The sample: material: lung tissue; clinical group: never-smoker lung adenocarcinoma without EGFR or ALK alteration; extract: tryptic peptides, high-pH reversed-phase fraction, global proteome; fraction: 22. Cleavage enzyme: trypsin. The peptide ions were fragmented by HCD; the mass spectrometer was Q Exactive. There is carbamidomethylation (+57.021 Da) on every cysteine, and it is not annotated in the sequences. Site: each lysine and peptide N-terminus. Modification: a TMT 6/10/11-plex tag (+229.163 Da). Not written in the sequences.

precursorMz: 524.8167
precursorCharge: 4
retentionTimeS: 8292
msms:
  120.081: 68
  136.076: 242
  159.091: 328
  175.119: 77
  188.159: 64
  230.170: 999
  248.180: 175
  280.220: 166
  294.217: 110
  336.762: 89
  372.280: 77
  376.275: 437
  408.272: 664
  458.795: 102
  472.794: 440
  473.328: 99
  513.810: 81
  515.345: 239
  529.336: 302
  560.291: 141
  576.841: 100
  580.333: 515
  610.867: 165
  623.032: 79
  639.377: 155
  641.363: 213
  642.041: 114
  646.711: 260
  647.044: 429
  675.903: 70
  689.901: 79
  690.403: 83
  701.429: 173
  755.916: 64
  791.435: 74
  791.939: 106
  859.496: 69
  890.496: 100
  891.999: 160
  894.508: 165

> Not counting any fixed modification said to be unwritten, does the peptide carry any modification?
No, none.

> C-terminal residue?
Lysine [K].

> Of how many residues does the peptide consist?
Number of residues: 11.

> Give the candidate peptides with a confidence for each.
KLDELYGTWRK
Est. probability: 99%

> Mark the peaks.
376.275 y1, 576.841 y7++, 641.363 y8++, 294.217 b1++, 408.272 b3++, 472.794 b4++, 529.336 b5++, 610.867 b6++, 639.377 b7++, 689.901 b8++, 515.345 y2-NH3, 701.429 y3-NH3, 859.496 y5-NH3, 136.076 imm. Y, 159.091 imm. W, 230.170 cleaved tag, 690.403 b8++ iso1